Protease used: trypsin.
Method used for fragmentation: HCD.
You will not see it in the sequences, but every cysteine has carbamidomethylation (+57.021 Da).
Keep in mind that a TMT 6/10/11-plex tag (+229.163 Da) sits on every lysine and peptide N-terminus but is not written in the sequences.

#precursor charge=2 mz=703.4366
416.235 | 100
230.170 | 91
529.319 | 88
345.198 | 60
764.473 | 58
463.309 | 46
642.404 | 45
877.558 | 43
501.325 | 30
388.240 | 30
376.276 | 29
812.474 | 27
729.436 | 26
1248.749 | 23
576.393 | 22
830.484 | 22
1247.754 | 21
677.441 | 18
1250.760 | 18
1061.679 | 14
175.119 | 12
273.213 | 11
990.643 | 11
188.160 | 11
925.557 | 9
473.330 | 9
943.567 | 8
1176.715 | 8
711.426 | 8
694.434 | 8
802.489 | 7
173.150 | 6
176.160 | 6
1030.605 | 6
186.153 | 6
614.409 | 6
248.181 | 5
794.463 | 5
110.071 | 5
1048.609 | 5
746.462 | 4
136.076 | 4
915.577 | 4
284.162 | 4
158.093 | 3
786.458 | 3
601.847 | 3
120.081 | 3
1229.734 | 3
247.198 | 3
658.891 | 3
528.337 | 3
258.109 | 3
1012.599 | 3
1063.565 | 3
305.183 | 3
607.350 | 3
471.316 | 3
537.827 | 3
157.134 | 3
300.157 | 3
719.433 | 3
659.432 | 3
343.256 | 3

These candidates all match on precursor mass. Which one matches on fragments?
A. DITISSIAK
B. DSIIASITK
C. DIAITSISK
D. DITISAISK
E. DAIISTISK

Choice E, DAIISTISK. b and y ions that find a matching peak: 4 for A, 6 for B, 12 for C, 8 for D and 16 for E.

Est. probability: 99%
Labelled peaks:
m/z 376.28: y1
m/z 463.31: y2
m/z 576.39: y3
m/z 677.44: y4
m/z 764.47: y5
m/z 877.56: y6
m/z 990.64: y7
m/z 1061.68: y8
m/z 345.20: b1
m/z 416.24: b2
m/z 529.32: b3
m/z 642.40: b4
m/z 729.44: b5
m/z 830.48: b6
m/z 943.57: b7
m/z 1030.61: b8
m/z 659.43: y4-18
m/z 746.46: y5-18
m/z 711.43: b5-18
m/z 812.47: b6-18
m/z 925.56: b7-18
m/z 1012.60: b8-18
m/z 388.24: a2
m/z 501.33: a3
m/z 614.41: a4
m/z 802.49: a6
m/z 915.58: a7
m/z 694.43: precursor-18^2
m/z 230.17: cleaved tag